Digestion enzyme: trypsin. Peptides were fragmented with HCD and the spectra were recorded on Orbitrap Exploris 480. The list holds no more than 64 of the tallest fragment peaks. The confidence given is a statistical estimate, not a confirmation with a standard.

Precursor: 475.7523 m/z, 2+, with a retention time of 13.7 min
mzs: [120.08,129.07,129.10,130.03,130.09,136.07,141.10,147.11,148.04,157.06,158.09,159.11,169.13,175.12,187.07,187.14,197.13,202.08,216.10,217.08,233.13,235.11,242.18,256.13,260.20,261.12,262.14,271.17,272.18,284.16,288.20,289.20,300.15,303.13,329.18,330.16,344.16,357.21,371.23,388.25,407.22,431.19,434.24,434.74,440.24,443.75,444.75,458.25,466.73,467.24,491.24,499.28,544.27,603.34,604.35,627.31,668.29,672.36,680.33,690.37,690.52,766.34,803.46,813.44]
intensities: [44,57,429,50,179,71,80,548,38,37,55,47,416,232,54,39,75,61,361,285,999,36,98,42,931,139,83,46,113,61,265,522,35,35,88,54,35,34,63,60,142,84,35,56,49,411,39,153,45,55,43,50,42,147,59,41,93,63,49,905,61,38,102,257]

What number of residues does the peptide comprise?
It has 8 residues.

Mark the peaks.
y1+ = 147.11; y2+ = 260.20; y3+ = 388.25; y5+ = 603.34; y6+ = 690.37; y7+ = 803.46; b2+ = 261.12; y1-H2O+ = 129.10; y1-NH3+ = 130.09; y2-H2O+ = 242.18; y3-NH3+ = 371.23; y4-NH3+ = 499.28; y6-H2O+ = 672.36; b2-CH4SO+ = 197.13; b3-CH4SO+ = 284.16; a2+ = 233.13; precursor-CH4SO++ = 443.75; precursor-NH3++ = 467.24; int. SQ = 216.10; int. SSQ = 303.13; int. SQQ = 344.16; int. SSQQ = 431.19

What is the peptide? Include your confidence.
M(ox)ISSQQLK
How sure: confident, 99%